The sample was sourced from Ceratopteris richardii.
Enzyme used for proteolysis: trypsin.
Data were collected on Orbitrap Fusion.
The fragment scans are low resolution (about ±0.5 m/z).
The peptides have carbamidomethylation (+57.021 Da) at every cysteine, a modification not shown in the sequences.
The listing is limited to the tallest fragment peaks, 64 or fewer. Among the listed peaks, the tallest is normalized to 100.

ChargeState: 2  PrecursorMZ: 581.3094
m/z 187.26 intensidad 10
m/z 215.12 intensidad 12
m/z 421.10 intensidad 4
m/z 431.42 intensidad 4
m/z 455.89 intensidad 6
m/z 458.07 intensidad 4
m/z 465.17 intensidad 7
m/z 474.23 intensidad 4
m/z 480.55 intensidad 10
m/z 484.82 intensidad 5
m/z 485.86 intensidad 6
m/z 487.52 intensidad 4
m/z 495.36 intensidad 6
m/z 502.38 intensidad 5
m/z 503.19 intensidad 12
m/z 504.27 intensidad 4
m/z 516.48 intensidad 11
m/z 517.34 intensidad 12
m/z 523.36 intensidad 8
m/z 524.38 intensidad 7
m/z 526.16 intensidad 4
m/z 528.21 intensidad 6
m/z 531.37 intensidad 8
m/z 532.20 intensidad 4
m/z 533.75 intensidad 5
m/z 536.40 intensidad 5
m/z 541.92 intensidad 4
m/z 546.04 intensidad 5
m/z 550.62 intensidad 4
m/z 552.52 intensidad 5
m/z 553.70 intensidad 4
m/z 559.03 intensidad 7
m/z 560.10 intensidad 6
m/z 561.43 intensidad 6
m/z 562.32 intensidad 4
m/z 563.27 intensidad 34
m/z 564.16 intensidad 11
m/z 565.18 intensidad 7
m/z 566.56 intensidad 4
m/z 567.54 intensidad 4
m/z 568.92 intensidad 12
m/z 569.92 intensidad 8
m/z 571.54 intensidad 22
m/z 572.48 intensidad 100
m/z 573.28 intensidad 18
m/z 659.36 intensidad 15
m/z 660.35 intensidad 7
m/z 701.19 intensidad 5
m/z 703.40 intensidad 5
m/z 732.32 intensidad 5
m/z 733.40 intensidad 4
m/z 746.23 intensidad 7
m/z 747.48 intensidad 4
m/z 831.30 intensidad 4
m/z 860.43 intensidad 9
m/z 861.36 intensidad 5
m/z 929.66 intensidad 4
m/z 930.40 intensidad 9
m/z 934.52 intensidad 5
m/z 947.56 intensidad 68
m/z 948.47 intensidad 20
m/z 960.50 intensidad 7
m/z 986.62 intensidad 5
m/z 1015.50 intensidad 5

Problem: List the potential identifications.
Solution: TLSNSGVENIK, high

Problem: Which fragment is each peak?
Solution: 860.43 y8; 947.56 y9; 474.23 y9^2; 215.12 b2; 1015.50 b10; 930.40 y9-17; 187.26 a2; 503.19 b5 or y4; 659.36 y6 or b7; 572.48 p-18^2; 861.36 y8+i; 948.47 y9+i

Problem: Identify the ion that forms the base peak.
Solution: m/z 572.48 is due to p-18^2, that is, the whole peptide after loss of water.

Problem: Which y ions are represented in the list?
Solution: y8 and y9.